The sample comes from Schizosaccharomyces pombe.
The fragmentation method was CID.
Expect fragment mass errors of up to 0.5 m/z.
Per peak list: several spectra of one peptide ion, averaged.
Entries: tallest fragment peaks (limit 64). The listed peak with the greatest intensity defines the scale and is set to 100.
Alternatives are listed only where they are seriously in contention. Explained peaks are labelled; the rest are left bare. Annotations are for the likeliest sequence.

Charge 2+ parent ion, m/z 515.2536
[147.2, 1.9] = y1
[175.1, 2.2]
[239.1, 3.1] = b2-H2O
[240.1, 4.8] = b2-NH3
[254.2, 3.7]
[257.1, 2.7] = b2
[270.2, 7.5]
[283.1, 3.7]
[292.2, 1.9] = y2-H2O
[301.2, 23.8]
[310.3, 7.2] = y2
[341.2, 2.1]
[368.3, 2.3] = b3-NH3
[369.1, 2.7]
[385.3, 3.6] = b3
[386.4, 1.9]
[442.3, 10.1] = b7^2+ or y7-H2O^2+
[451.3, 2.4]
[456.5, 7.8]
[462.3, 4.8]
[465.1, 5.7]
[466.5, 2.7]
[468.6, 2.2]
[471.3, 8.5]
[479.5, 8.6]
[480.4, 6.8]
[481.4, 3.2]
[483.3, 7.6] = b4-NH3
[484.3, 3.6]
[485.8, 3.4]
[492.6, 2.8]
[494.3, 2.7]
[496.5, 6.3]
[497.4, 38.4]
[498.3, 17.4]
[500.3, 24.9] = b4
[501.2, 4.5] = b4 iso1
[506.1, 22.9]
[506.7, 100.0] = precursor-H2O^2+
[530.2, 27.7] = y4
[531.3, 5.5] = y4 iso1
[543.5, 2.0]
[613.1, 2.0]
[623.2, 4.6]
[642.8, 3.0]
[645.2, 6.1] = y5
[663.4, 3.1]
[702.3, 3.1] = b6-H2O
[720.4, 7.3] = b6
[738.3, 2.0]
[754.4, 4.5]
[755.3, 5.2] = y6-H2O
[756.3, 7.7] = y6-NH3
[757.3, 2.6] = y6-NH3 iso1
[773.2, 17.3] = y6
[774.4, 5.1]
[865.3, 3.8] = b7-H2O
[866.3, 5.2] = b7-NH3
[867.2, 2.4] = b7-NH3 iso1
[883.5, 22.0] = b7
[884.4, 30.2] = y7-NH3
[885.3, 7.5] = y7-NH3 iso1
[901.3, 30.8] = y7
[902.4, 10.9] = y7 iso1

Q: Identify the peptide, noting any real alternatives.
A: KQQDGYYK
Probability: 99%

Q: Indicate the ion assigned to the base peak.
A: m/z 506.7 is precursor-H2O^2+: the whole peptide after loss of water.

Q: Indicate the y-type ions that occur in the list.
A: y1, y2, y4, y5, y6 and y7.

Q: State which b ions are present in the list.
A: b2, b3, b4, b6 and b7.

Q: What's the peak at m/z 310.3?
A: The ion y2 gives the peak at m/z 310.3; it corresponds to the last 2 residues (YK), charge 1+.